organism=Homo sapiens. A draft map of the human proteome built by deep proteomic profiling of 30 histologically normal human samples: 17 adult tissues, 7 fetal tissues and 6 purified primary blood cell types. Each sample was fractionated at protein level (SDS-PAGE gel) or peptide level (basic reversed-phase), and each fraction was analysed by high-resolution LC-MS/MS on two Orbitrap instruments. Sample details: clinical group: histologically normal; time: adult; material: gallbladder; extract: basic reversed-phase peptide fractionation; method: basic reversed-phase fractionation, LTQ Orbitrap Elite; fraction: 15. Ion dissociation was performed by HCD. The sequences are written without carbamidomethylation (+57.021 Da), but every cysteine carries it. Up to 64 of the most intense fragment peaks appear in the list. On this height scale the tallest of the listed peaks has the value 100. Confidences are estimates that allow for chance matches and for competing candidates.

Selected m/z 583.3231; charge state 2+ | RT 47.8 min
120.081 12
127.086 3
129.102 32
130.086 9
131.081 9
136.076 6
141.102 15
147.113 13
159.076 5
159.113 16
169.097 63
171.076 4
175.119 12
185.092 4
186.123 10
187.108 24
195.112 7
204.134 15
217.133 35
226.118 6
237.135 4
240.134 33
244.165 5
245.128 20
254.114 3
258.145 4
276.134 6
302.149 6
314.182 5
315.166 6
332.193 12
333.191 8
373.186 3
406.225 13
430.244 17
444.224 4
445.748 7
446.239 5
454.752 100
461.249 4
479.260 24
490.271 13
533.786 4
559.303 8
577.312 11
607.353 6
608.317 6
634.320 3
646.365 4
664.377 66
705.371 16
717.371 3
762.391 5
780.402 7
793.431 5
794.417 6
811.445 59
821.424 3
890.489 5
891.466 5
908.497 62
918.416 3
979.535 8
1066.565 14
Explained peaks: 147.113 (y1), 204.134 (y2), 332.193 (y3), 479.260 (y4), 607.353 (y5), 664.377 (y6), 811.445 (y7), 406.225 (y7 2+), 908.497 (y8), 454.752 (y8 2+), 979.535 (y9), 490.271 (y9 2+), 1066.565 (y10), 533.786 (y10 2+), 187.108 (b2), 258.145 (b3), 129.102 (y1-H2O), 130.086 (y1-NH3), 186.123 (y2-H2O), 314.182 (y3-H2O), 315.166 (y3-NH3), 461.249 (y4-H2O), 794.417 (y7-NH3), 891.466 (y8-NH3), 446.239 (y8-NH3 2+), 169.097 (b2-H2O), 240.134 (b3-H2O), 159.113 (a2), 131.081 (int(SA-CO)), 159.076 (int(SA)), 217.133 (int(PF-CO)), 245.128 (int(PF)), 276.134 (int(FQ)), 302.149 (int(PFG)), 333.191 (int(FGK)), 373.186 (int(APFG)), 430.244 (int(PFGK)), 577.312 (int(PFGKF)), 705.371 (int(PFGKFQ)), 120.081 (immonium F)
What it could be: {"VSAPFGKFQGK": 0.99}
Modified residues: none | Chemical formula: C55H84N14O14 | Calculated monoisotopic mass: 1164.6291 Da | Share of listed intensity explained: 85% | Bonds covered: 10 of 10 | Protein: Plectin (PLEC, Q15149) | Location: 3047-3057 | Protein's organism: Homo sapiens | Order not shown by the fragments: none